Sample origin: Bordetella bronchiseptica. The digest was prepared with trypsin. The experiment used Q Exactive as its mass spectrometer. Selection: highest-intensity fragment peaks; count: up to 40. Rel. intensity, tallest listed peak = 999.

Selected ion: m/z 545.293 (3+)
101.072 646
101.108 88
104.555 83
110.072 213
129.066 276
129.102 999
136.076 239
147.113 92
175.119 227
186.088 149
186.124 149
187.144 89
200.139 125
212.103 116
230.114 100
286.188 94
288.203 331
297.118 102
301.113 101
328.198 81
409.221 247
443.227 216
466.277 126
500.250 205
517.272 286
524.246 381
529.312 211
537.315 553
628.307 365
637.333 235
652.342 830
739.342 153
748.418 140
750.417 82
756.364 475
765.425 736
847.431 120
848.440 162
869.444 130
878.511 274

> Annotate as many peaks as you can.
- 101.072: Imm-Q
- 101.108: a1
- 129.066: internal-AG
- 129.102: y1-H2O
- 136.076: Imm-Y
- 147.113: y1
- 186.088: internal-GQ
- 200.139: b2
- 286.188: y2-NH3
- 301.113: internal-DGQ
- 328.198: b4
- 443.227: b5
- 466.277: y3
- 500.250: b6
- 537.315: y4
- 628.307: b7
- 652.342: y5
- 739.342: b8-NH3
- 756.364: b8
- 765.425: y6
- 869.444: b9
- 878.511: y7

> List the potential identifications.
KAGADGQQLLDAYRK (confidence 99%)

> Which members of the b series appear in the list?
b2, b4, b5, b6, b7, b8 and b9.

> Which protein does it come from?
ABC transporter, substrate-binding protein, family 7 (L490_2798, A0ABR4RKG5), residues 307 to 321.

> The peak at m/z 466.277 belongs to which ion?
mz=466.277; ion=y3; description=the last 3 residues (YRK), charge 1+

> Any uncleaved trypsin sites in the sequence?
2, C-terminal to K1 and R14.